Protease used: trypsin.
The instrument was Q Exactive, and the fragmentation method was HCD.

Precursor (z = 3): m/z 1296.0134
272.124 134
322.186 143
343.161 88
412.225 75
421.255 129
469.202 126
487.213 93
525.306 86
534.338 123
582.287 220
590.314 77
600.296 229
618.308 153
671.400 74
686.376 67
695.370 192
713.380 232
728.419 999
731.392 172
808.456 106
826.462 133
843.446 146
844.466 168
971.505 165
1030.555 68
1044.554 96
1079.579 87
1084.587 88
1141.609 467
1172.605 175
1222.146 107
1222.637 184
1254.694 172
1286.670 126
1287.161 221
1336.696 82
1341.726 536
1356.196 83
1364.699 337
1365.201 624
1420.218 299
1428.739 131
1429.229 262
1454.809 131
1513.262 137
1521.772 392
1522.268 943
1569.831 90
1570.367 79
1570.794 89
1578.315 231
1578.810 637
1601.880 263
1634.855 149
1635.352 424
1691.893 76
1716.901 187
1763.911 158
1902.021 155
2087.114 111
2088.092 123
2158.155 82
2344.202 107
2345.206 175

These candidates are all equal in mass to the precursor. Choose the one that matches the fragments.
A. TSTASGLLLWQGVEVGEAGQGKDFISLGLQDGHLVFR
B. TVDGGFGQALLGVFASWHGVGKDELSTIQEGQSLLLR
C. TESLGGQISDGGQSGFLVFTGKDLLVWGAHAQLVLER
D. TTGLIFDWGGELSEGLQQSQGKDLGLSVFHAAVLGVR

Option A. Ion types: b and y; matched: 30 for A, 0 for B, 0 for C and 1 for D.

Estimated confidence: very high, 99%
Fragment assignments: b3-H2O 272.124; y2 322.186; b4-H2O 343.161; y3 421.255; b6-H2O 487.213; y4 534.338; a7 590.314; b7-H2O 600.296; b7 618.308; y5 671.400; b8-H2O 713.380; y6 728.419; b8 731.392; b9-H2O 826.462; y7 843.446; y8 971.505; b10 1030.555; y20++ 1079.579; y9 1084.587; y10 1141.609; y22++ 1172.605; y23++ 1222.146; y23++ isotope 1222.637; y11 1254.694; y24++ 1286.670; y24++ isotope 1287.161; y12 1341.726; y26-NH3++ 1356.196; y26++ 1364.699; y26++ isotope 1365.201; y27-NH3++ 1420.218; y27++ 1428.739; y27++ isotope 1429.229; y13 1454.809; y28++ 1521.772; y28++ isotope 1522.268; b31-H2O++ 1570.794; y29++ 1578.315; y29++ isotope 1578.810; y14 1601.880; y30++ 1634.855; y30++ isotope 1635.352; y15 1716.901; y17 1902.021; y19 2087.114; y20 2158.155; y22 2344.202; y22 isotope 2345.206